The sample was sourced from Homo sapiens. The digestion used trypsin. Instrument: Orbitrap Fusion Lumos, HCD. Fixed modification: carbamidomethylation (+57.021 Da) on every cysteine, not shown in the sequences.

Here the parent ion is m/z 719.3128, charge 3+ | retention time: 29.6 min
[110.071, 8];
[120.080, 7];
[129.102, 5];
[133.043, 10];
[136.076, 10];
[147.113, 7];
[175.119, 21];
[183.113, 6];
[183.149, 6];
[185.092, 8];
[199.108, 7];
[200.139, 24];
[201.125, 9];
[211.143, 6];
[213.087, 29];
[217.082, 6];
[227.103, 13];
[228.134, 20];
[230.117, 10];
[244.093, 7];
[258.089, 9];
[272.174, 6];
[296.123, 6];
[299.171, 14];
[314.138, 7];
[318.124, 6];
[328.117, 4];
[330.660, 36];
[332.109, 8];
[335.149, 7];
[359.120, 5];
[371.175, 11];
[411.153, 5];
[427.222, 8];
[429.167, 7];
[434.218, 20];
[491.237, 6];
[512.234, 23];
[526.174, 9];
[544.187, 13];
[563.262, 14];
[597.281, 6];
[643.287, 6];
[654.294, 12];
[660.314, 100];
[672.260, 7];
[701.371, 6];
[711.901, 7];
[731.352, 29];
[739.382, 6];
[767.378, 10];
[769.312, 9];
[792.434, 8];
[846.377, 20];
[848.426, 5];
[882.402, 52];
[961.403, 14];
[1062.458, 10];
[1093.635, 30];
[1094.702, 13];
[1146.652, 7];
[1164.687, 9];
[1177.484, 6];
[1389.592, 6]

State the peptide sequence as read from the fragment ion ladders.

The precursor ion at m/z 719.3128 carries charge 3+, so its neutral mass is 2154.917 Da.

In the y series, reading runs from the C-terminus and begins at water plus a proton (19.018):
y1 175.119: +156.101 = R
y2 335.149: +160.030 = C(+57.02)
y3 434.218: +99.069 = V
y4 563.262: +129.044 = E
y5 660.314: +97.052 = P
y6 731.352: +71.038 = A
y7 846.377: +115.025 = D
y8 961.403: +115.026 = D
y9 1062.458: +101.055 = T
y10 1177.484: +115.026 = D
From the final y ion to the full peptide (MH+): 978.44 = a stretch of undetermined residues

b fragments, read from the N-terminus, starting with one proton (1.007):
b2 211.143: +210.136 = a gap (could be L/I + P, in either order)
b3 371.175: +160.032 = C(+57.02)
b ion 654.294: +283.119 = a gap (could be P + W, in either order)
b ion 767.378: +113.084 = L/I
b ion 882.402: +115.024 = D

Between the cleavages of b 882.402 and y 1177.484, by the precursor mass: 97.05 = P

That gives [210.136]C[283.119]LDPDTDDAPEVCR; these steps do not settle the rest. Leu and Ile weigh the same, so both are written L.

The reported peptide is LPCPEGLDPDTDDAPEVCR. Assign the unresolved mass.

LP accounts for the 210.136 gap (calc. 210.137).
PEG accounts for the 283.119 gap (calc. 283.117).
Its calculated mass is 2154.920 Da, and the precursor gives 2154.917.

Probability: 0.99
Fragment annotation: y1 +R 175.12 | y2 +C 335.15 | y3 +V 434.22 | y4 +E 563.26 | y5 +P 660.31 | y5++ 330.66 | y6 +A 731.35 | y7 +D 846.38 | y8 +D 961.40 | y9 +T 1062.46 | y10 +D 1177.48 | b2 +LP 211.14 | b3 +C 371.18 | b6 +PEG 654.29 | b7 +L 767.38 | b8 +D 882.40 | y2-NH3 318.12 | y5-NH3 643.29 | a2 183.15 | a7 739.38 | internal DP-CO 185.09 | internal PE-CO 199.11 | internal DP 213.09 | internal DT 217.08 | internal PE 227.10 | internal PC 258.09 | internal PDT-H2O 296.12 | internal PDT 314.14 | internal DPD 328.12 | internal DTD 332.11 | internal PEGLD 512.23 | internal PDTDD 544.19 | imm(C(cam)) 133.04